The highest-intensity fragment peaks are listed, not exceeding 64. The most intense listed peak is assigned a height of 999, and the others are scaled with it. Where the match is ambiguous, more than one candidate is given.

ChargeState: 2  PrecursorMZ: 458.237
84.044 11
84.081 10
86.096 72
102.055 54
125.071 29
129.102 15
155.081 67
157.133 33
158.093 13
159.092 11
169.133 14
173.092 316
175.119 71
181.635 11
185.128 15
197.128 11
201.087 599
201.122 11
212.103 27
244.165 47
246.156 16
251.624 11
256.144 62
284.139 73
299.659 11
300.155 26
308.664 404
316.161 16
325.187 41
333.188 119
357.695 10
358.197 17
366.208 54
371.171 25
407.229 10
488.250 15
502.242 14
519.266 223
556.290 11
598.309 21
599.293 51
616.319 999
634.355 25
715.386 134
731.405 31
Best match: AEVPWSAR
Certainty: 99%
Other contenders: none
Mods: none
Bonds covered: 6 of 7
Precursor neutral mass: 914.459 Da
Order taken from the database: A1-E2
Fragment matches: y5 (616.319), b2 (201.087), y5++ (308.664), a2 (173.092), y4 (519.266), y6 (715.386), y3 (333.188), int. PW (284.139), y1 (175.119), int. PW-CO (256.144), imm(E) (102.055), y5-NH3 (599.293), b3 (300.155), int. PWS (371.171), y5-H2O (598.309), y6++ (358.197), y2 (246.156), y3-NH3 (316.161), y4-NH3 (502.242), int. VP-CO (169.133), y1-NH3 (158.093), int. VP (197.128), y4-NH3++ (251.624), imm(E-H2O) (84.044), imm(W) (159.092), y5-H2O++ (299.659)

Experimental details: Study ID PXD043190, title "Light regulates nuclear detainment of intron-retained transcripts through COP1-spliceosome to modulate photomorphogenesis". Species sampled: Arabidopsis thaliana. Immunoprecipitation of tagged DCS proteins, on-bead Lys-C/trypsin digestion, StageTip cleanup; Easy-nLC 1200 with a 35 cm C18 column, 75 min gradient; Orbitrap Eclipse DDA with HCD fragmentation and ion-trap MS2. Sample conditions: genotype: DCS2 overexpression (YFP tag); treatment: immunoprecipitation bait DCS2 (YFP tag). Proteins were subjected to digestion with trypsin. Fragmentation | HCD.